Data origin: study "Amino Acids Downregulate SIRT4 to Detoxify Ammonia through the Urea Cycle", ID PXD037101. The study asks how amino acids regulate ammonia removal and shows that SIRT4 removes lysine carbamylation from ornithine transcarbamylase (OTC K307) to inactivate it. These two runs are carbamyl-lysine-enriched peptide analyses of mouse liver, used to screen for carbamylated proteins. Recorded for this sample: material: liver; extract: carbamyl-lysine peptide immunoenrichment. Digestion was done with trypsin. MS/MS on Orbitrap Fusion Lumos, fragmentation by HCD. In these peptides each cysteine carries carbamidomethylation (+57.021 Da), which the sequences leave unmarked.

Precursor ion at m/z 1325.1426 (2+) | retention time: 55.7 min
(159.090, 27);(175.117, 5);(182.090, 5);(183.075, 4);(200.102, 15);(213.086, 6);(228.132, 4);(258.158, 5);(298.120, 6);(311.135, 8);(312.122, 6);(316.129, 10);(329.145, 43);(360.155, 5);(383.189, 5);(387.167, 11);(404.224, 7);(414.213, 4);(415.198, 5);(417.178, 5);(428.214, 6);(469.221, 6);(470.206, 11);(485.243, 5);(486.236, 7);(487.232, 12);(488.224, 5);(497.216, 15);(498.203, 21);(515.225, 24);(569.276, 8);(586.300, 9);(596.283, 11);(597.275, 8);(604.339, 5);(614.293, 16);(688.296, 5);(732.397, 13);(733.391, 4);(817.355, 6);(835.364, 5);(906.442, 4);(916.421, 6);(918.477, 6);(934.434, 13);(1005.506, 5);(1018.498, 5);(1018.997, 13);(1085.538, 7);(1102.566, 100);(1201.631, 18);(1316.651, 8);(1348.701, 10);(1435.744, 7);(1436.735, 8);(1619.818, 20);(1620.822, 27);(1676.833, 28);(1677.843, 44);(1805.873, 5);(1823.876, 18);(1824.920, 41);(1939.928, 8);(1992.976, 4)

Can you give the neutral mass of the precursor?
2648.271 Da, obtained as 2 × (m/z − 1.00728).

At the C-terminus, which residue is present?
Arginine (R)

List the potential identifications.
QAEWVPDFGPSSFVPSWGATVTGAR
Confidence: 99%
Alternative assignments: n/a

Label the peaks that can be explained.
y1	175.117
y4	404.224
y6	604.339
y8	732.397
y9	918.477
y10	1005.506
y11	1102.566
y12	1201.631
y13	1348.701
y14	1435.744
y16	1619.818
y17	1676.833
y18	1823.876
y20++	1018.498
b2	200.102
b3	329.145
b4	515.225
b5	614.293
y11-NH3	1085.538
y18-H2O	1805.873
b2-H2O	182.090
b2-NH3	183.075
b3-H2O	311.135
b3-NH3	312.122
b4-H2O	497.216
b4-NH3	498.203
b5-H2O	596.283
b5-NH3	597.275
a4	487.232
a5	586.300
int PD	213.086
int EW-H2O	298.120
int EW	316.129
int PDF	360.155
int AEW	387.167
int EWV	415.198
int PDFG	417.178
int AEWV	486.236
imm. W	159.090
y14 isotope	1436.735
y16 isotope	1620.822
y17 isotope	1677.843

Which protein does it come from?
Formimidoyltransferase-cyclodeaminase (Ftcd, Q91XD4), residues 155 to 179.